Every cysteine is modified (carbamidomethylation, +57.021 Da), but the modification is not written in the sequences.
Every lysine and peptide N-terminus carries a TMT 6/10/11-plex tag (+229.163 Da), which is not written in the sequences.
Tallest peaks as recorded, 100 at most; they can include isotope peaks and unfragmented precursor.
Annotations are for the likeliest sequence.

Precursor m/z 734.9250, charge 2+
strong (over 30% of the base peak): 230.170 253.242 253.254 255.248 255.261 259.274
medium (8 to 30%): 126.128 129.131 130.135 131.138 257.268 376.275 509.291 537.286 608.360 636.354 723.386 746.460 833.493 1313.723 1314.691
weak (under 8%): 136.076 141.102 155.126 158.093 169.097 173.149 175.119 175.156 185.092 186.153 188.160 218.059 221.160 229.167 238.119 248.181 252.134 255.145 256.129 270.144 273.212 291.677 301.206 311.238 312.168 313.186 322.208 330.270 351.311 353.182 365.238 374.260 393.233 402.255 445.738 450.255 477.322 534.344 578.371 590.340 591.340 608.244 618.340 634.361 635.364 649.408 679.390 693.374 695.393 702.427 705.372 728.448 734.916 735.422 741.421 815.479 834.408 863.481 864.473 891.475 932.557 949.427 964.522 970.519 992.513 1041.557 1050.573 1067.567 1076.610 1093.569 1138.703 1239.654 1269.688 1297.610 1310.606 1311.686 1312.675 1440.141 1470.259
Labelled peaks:
| m/z | ion |
|---|---|
| 230.17 | cleaved tag |
| 131.14 | tag reporter |
| 126.13 | tag reporter |
| 746.46 | y5 |
| 537.29 | b3 |
| 130.14 | tag reporter |
| 723.39 | b5 |
| 129.13 | tag reporter |
| 636.35 | b4 |
| 509.29 | a3 |
| 608.36 | a4 |
| 833.49 | y6 |
| 376.28 | y1 |
| 393.23 | b1 |
| 365.24 | a1 |
| 477.32 | y2 |
| 578.37 | y3 |
| 450.26 | b2 |
| 1076.61 | y9 |
| 891.48 | b7 |
| 695.39 | a5 |
| 705.37 | b5-H2O |
| 863.48 | a7 |
| 649.41 | y4 |
| 270.14 | int(PAT) |
| 932.56 | y7 |
| 815.48 | y6-H2O |
| 618.34 | b4-H2O |
| 728.45 | y5-H2O |
| 238.12 | int(SPA-H2O) |
| 256.13 | int(SPA) |
| 136.08 | imm Y |
| 252.13 | int(PAT-H2O) |
| 1093.57 | b9 |
Putative peptide: YGSVSPATTK
Est. probability: 0.99
PTMs: only the fixed ones; Backbone bonds with an ion: 9 of 9; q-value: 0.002; From protein: Aldehyde dehydrogenase domain-containing protein (MGAL_10B070901, A0A8B6EUV2); Location: 24-33; Organism: Mytilus galloprovincialis

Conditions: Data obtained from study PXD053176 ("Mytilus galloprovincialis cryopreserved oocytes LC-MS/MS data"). Sample origin: Mytilus galloprovincialis. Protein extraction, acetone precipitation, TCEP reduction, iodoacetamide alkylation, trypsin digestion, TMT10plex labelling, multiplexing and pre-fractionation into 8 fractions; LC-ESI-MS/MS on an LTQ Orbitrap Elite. Recorded for this sample: material: oocytes; multiplexed conditions: seawater control, DMSO 1.5 M, ethylene glycol 1.5 M, each cryoprotectant with flash freezing or monitored slow freezing; fraction: 5. Cleavage enzyme: trypsin. Spectrometer: LTQ Orbitrap Elite.